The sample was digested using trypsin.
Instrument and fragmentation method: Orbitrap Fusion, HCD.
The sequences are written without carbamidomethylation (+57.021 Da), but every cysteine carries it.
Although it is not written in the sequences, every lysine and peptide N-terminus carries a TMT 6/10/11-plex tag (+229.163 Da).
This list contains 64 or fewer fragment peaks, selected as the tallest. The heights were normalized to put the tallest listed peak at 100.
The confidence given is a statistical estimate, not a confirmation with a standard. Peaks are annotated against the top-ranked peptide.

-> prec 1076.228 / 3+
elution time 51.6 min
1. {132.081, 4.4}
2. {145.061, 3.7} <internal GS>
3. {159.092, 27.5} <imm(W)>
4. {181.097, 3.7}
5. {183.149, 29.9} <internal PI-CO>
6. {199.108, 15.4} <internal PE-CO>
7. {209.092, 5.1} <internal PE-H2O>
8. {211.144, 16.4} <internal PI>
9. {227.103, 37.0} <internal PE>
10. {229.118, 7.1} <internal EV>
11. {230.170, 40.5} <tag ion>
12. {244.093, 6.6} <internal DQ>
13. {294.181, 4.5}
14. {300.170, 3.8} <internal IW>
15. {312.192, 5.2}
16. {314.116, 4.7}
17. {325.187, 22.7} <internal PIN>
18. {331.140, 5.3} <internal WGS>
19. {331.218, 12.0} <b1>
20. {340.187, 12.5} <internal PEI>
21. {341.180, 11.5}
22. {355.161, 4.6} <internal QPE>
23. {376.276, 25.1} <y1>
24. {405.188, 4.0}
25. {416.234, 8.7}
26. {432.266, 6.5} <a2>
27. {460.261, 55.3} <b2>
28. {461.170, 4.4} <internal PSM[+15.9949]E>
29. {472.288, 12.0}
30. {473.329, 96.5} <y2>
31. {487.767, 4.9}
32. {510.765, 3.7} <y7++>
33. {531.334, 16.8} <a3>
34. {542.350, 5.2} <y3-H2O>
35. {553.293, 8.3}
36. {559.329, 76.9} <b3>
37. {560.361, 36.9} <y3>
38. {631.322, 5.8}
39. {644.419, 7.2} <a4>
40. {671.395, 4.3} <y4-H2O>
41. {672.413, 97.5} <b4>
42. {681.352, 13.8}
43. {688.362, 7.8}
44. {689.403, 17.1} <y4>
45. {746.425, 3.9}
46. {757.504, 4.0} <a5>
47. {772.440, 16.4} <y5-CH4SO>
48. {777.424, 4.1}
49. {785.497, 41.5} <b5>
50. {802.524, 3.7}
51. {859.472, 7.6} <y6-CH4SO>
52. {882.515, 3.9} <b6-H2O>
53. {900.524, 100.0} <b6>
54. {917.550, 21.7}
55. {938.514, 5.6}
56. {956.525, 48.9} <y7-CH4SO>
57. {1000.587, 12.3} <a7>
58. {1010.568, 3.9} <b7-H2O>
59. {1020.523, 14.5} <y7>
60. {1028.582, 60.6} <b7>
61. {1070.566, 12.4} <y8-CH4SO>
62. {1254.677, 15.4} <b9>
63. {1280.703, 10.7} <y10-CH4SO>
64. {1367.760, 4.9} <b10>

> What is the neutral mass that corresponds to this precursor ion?
By the relation M = (m/z − 1.00728) × 3, M is 3225.662 Da.

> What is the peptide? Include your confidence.
TEVLLDQPEIWGSGQPINPSM[+15.9949]ESPK 99%